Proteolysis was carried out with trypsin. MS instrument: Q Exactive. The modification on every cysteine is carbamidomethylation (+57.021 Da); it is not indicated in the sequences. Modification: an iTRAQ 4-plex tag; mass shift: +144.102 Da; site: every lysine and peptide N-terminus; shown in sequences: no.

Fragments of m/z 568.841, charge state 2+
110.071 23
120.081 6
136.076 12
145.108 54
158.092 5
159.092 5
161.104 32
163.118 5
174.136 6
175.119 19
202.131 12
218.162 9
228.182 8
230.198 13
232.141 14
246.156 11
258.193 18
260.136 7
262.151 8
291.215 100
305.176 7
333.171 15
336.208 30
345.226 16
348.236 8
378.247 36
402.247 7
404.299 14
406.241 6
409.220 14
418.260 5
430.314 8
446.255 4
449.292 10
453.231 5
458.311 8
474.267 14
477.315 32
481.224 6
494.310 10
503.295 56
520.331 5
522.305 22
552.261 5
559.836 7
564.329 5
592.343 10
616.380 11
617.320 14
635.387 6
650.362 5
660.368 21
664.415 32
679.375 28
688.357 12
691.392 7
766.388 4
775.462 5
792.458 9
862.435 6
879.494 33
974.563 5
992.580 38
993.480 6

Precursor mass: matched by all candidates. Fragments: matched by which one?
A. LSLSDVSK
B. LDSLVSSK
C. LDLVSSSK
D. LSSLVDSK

Selected: A, LSLSDVSK.

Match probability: 99%
Labelled peaks: [(291.215, "y1"), (145.108, "whole tag"), (378.247, "y2"), (879.494, "y7"), (477.315, "y3"), (679.375, "y5"), (660.368, "b5"), (258.193, "b1"), (345.226, "b2"), (230.198, "a1"), (592.343, "y4"), (792.458, "y6"), (430.314, "a3"), (458.311, "b3"), (559.836, "parent-H2O++")]